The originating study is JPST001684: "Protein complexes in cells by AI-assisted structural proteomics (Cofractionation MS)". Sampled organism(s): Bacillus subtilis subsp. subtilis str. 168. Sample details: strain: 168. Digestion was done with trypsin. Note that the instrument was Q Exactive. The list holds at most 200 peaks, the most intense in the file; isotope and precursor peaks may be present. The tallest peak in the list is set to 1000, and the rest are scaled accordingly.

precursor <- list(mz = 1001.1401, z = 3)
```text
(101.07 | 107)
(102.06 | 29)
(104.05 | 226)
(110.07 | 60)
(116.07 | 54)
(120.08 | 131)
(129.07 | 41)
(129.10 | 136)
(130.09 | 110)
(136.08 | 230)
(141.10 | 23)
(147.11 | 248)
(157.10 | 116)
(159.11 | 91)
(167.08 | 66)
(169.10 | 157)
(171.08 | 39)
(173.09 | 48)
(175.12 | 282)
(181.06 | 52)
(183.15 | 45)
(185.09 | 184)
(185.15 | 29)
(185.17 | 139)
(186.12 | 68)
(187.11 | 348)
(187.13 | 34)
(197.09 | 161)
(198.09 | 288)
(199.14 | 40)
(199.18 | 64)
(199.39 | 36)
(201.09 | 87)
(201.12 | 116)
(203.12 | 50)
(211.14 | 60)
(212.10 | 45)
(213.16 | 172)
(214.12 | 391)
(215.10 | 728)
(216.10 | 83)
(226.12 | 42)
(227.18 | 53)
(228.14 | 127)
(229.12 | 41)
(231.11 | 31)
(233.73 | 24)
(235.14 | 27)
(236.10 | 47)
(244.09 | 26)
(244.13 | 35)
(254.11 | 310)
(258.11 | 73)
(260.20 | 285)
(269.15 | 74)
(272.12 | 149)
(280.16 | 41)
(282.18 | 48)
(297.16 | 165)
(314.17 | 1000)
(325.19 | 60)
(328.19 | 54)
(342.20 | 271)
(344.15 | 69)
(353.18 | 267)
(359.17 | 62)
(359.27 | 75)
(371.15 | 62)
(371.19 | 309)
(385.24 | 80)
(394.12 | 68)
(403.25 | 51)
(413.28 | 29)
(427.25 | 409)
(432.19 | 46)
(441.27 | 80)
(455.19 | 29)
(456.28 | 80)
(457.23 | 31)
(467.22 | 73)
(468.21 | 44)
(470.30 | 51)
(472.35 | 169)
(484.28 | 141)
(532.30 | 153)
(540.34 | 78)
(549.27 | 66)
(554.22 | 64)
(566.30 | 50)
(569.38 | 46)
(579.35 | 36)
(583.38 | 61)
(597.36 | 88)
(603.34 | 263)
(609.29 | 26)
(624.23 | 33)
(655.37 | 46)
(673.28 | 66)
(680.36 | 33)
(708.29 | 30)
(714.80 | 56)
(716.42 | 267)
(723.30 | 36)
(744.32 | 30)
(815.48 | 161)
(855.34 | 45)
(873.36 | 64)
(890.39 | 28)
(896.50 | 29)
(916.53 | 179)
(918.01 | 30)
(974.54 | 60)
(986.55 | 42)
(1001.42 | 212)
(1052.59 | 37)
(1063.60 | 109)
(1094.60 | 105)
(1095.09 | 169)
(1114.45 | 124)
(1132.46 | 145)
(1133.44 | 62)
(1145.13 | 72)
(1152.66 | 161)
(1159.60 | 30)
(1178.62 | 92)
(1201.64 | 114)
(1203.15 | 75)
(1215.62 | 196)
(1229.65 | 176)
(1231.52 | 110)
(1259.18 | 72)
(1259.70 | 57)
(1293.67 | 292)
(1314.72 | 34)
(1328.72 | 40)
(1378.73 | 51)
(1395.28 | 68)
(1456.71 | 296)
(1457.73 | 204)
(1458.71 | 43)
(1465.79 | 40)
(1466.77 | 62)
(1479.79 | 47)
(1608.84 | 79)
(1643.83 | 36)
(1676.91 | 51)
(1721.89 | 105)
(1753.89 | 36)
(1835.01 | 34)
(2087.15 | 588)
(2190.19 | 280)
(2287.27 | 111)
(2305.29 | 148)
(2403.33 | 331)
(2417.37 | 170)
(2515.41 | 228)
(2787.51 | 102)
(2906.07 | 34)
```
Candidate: EAAGNETAEQMVQSVYDDFTVIAEE[+14.0157]LK 80% or EAAGNETAEQMVQSVYDDFTVIAE[+14.0157]ELK 5%
Protein match: General stress protein 20U (dps, P80879)
Species: Bacillus subtilis
Measured neutral mass: 3000.398 Da
Assignments for the first candidate:
m/z 101.07: immonium Q
m/z 102.06: a1
m/z 104.05: immonium M
m/z 120.08: immonium F
m/z 129.10: y1-H2O
m/z 130.09: y1-NH3
m/z 136.08: immonium Y
m/z 147.11: y1
m/z 173.09: a2
m/z 201.09: b2
m/z 244.13: a3
m/z 254.11: b3-H2O
m/z 260.20: y2
m/z 272.12: b3
m/z 314.17: internal-IAE
m/z 344.15: internal-AEE[+14.0157]
m/z 359.17: internal-QMV
m/z 385.24: y3-H2O
m/z 394.12: internal-YDD
m/z 403.25: y3
m/z 457.23: internal-IAEE[+14.0157]
m/z 532.30: y4
m/z 554.22: b6-H2O
m/z 603.34: y5
m/z 673.28: b7
m/z 716.42: y6
m/z 744.32: b8
m/z 815.48: y7
m/z 855.34: b9-H2O
m/z 873.36: b9
m/z 916.53: y8
m/z 1063.60: y9
m/z 1114.45: b11-H2O
m/z 1132.46: b11
m/z 1178.62: y10
m/z 1231.52: b12
m/z 1293.67: y11
m/z 1456.71: y12
m/z 1457.73: y12 M+1